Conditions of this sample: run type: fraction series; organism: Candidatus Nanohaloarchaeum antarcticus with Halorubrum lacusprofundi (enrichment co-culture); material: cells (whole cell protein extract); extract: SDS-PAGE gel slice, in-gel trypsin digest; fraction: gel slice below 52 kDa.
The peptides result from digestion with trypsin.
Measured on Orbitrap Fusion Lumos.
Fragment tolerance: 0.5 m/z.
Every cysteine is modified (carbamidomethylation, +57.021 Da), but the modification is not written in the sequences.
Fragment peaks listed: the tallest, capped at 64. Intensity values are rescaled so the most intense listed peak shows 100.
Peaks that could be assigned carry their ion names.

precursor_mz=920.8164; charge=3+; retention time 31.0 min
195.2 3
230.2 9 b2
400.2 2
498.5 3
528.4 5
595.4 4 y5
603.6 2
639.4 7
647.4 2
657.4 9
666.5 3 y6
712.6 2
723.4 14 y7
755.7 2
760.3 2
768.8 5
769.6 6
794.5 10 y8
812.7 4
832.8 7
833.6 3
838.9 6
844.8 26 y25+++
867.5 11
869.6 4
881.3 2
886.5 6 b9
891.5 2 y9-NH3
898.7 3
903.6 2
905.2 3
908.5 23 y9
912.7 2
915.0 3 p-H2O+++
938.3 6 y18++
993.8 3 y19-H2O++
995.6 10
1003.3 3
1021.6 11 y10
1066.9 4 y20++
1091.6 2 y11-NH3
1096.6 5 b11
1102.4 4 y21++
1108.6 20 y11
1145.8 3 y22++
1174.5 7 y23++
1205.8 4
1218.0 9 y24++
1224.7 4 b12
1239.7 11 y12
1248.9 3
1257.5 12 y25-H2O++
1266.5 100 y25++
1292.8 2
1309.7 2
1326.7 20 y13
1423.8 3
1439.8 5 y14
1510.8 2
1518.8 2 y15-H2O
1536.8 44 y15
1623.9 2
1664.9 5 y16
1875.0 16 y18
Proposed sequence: TQPSGSAKEPIKPLSMSLNAGASYVAR
Est. probability: 99%
Other contenders: none found
Formula: C119H198N34O39S | Calculated monoisotopic mass: 2759.4276 Da | Share of listed intensity explained: 75% | Bonds covered: 19 of 26 | Order not shown by the fragments: T1-Q2, K8-E9, P10-I11, S23-R27